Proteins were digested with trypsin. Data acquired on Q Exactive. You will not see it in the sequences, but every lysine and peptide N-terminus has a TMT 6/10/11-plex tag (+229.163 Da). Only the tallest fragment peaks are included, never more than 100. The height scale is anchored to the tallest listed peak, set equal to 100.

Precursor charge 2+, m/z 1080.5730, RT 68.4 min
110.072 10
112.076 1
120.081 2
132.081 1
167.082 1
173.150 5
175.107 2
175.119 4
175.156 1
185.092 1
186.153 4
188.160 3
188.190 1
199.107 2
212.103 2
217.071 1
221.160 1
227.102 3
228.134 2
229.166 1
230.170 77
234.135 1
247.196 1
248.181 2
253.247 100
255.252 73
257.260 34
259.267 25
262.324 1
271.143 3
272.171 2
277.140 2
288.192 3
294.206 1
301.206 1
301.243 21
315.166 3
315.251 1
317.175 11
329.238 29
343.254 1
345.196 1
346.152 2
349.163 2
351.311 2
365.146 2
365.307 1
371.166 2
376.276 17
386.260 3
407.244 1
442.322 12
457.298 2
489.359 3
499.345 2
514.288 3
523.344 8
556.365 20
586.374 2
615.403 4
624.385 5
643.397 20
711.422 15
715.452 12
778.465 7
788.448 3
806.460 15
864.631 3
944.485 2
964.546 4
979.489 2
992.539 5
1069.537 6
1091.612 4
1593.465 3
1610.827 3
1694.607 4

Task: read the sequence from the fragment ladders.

The precursor m/z of 1080.5730 at charge 2+ translates to a neutral mass of 2159.131 Da.

y ions in order from the C-terminus, measured from water plus a proton (19.018):
y1 376.276: +357.258 = K(+229.16)
y2 523.344: +147.068 = F
y3 624.385: +101.041 = T
y4 711.422: +87.037 = S
y 1069.537: +358.115 = an open gap
Whole peptide (MH+) minus the last y ion: 1090.60 = an open gap

From the N-terminus, the b series, with one proton (1.007) as its origin:
b1 329.238: +328.231 = V with the terminal +229.16
b2 442.322: +113.084 = L/I
b3 556.365: +114.043 = N
b4 643.397: +87.032 = S
b5 806.460: +163.063 = Y
b6 992.539: +186.079 = W
b7 1091.612: +99.073 = V

The steps fix VLNSYWV[358.115]STFK, where a mass stands for residues that they leave open. Mass does not tell L from I, so L stands for either.

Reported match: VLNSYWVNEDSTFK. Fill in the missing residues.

358.115 Da is NED, whose residues add up to 358.112.
The peptide's calculated mass is 2159.130 Da.

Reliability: 0.99
Annotation: y1 at 376.276, y2 at 523.344, y3 at 624.385, y4 at 711.422, y7 at 1069.537, b1 at 329.238, b2 at 442.322, b3 at 556.365, b4 at 643.397, b5 at 806.460, b6 at 992.539, b7 at 1091.612, b5-H2O at 788.448, a1 at 301.243, a4 at 615.403, a5 at 778.465, a6 at 964.546, internal LNS at 315.166, internal NSY at 365.146, F immonium at 120.081, whole tag at 230.170